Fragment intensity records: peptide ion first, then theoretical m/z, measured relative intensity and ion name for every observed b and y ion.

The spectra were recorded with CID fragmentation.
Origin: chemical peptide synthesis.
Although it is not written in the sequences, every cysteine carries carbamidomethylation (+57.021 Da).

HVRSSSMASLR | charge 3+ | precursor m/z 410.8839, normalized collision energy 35
175.119 140 y1
197.121 40 b3++
223.640 20 y4++
237.135 100 b2
240.638 40 b4++
284.154 60 b5++
288.203 60 y2
289.160 50 y5++
327.670 180 b6++
332.676 20 y6++
375.235 340 y3
376.192 80 y7++
393.236 260 b3
419.708 20 y8++
428.708 130 b8++
446.272 659 y4
472.224 170 b9++
480.268 20 b4
497.759 569 y9++
528.766 40 b10++
547.293 999 y10++
567.300 40 b5
577.313 170 y5
654.332 100 b6
664.345 50 y6
751.377 20 y7
785.372 50 b7
838.409 30 y8
943.441 20 b9

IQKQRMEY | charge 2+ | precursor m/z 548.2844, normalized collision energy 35
182.081 40 y1
242.150 330 b2
311.124 10 y2
327.706 20 b5++
370.245 30 b3
393.226 60 b6++
427.713 480 y6++
442.164 30 y3
457.747 709 b7++
491.742 220 y7++
498.303 90 b4
598.265 180 y4
654.405 80 b5
726.324 490 y5
785.445 100 b6
854.419 999 y6
914.488 50 b7
982.477 40 y7

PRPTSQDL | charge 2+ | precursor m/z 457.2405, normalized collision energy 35
132.102 10 y1
247.129 130 y2
254.161 340 b2
334.180 50 b6++
375.187 20 y3
391.693 999 b7++
408.714 10 y7++
452.262 20 b4
539.294 50 b5
660.320 300 y6
667.352 250 b6
782.379 110 b7

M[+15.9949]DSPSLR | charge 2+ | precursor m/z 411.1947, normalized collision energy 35
175.119 150 y1
236.648 40 y4++
263.070 889 b2
280.164 20 y5++
288.203 90 y2
337.677 20 y6++
350.102 380 b3
375.235 70 y3
447.154 10 b4
472.288 999 y4
559.320 679 y5
647.271 20 b6
674.347 110 y6

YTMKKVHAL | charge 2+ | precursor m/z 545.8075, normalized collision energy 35
203.139 68 y2
265.118 114 b2
340.198 182 y3
348.232 68 y6++
413.752 363 y7++
439.266 91 y4
444.742 500 b7++
464.276 295 y8++
480.260 999 b8++
524.254 114 b4
567.361 204 y5
652.349 45 b5
695.456 318 y6
751.417 114 b6
826.497 250 y7
888.476 114 b7

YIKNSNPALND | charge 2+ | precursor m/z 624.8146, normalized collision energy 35
248.088 80 y2
277.155 210 b2
361.172 30 y3
405.250 40 b3
444.732 30 b8++
486.741 20 y9++
501.274 120 b9++
519.293 80 b4
529.262 300 y5
543.283 50 y10++
558.296 519 b10++
606.325 390 b5
643.305 350 y6
720.367 250 b6
730.337 70 y7
817.420 20 b7
844.380 210 y8
888.457 270 b8
972.474 999 y9
1001.541 290 b9
1085.559 20 y10
1115.584 40 b10

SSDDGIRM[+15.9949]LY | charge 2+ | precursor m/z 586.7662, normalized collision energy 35
175.071 13 b2
182.081 115 y1
290.098 26 b3
295.165 90 y2
405.125 166 b4
439.687 179 b8++
442.201 90 y3
462.147 26 b5
496.229 999 b9++
499.734 90 y8++
543.250 38 y9++
575.231 166 b6
598.302 512 y4
711.386 51 y5
731.332 115 b7
768.407 205 y6
878.367 243 b8
883.434 102 y7
991.451 384 b9
998.461 102 y8

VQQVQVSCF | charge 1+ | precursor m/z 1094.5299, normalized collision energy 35
326.117 20 y2
356.193 120 b3
413.149 50 y3
455.261 180 b4
512.217 30 y4
583.320 230 b5
640.276 370 y5
682.388 999 b6
739.344 160 y6
769.420 290 b7
867.403 240 y7
929.451 669 b8
995.461 20 y8

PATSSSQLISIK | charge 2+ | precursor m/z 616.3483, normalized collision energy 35
260.197 90 y2
270.145 120 b3
347.229 440 y3
357.177 130 b4
438.263 10 y8++
444.209 50 b5
460.313 190 y4
481.779 20 y9++
531.241 30 b6
532.303 90 y10++
567.822 30 y11++
573.397 150 y5
659.299 50 b7
701.456 140 y6
772.384 130 b8
788.488 430 y7
875.520 420 y8
885.468 350 b9
962.552 470 y9
972.500 60 b10
1063.599 999 y10
1085.584 40 b11
1134.636 200 y11

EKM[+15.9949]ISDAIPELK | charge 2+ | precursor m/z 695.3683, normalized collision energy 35
258.145 40 b2
260.197 160 y2
335.710 20 y6++
389.239 30 y3
396.184 10 b7++
405.180 60 b3
436.740 20 y8++
486.292 999 y4
493.282 10 y9++
501.252 40 b9++
518.264 50 b4
565.774 60 b10++
566.800 50 y10++
599.376 150 y5
605.296 100 b5
622.316 40 b11++
630.847 120 y11++
670.413 250 y6
720.323 80 b6
785.440 220 y7
791.360 30 b7
872.472 450 y8
904.444 280 b8
985.556 260 y9
1001.497 20 b9
1130.540 120 b10
1132.592 250 y10
1243.624 120 b11
1260.687 40 y11